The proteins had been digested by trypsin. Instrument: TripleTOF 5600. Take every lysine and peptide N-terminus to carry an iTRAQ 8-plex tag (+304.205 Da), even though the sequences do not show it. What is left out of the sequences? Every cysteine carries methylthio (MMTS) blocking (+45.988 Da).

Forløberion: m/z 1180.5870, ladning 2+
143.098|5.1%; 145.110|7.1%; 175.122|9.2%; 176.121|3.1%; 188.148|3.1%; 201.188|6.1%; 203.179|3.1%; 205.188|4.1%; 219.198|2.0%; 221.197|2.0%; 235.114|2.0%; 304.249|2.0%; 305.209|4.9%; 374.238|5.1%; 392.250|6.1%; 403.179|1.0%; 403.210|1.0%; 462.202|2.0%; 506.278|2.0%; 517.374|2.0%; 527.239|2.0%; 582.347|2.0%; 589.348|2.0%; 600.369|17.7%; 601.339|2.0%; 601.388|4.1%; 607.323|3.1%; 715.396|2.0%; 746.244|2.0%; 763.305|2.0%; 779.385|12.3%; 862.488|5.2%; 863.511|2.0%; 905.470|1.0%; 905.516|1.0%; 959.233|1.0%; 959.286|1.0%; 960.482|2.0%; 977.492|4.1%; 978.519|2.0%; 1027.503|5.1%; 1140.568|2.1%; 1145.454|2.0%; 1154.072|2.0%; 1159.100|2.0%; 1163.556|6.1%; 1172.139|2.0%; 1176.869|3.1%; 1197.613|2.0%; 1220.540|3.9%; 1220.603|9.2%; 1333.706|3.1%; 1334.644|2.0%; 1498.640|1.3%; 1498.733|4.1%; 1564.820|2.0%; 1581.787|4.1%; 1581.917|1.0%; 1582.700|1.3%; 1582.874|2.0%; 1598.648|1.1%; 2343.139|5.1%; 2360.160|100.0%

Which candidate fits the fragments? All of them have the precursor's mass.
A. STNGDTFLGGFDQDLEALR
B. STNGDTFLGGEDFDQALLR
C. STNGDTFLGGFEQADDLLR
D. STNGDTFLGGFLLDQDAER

The answer is B, STNGDTFLGGEDFDQALLR. Matching b and y ions: 10 for A, 13 for B, 10 for C and 10 for D.

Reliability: very high, 99%
Marked peaks: y1 = 175.122, b1 = 392.250, int(FDQA) = 462.202, b3 = 607.323, y6 = 715.396, b5 = 779.385, y7 = 862.488, y8-NH3 = 960.482, y8 = 977.492, b7 = 1027.503, b8 = 1140.568, y10 = 1163.556, b9 = 1197.613, y11 = 1220.603, y14 = 1581.787, precursor = 2360.160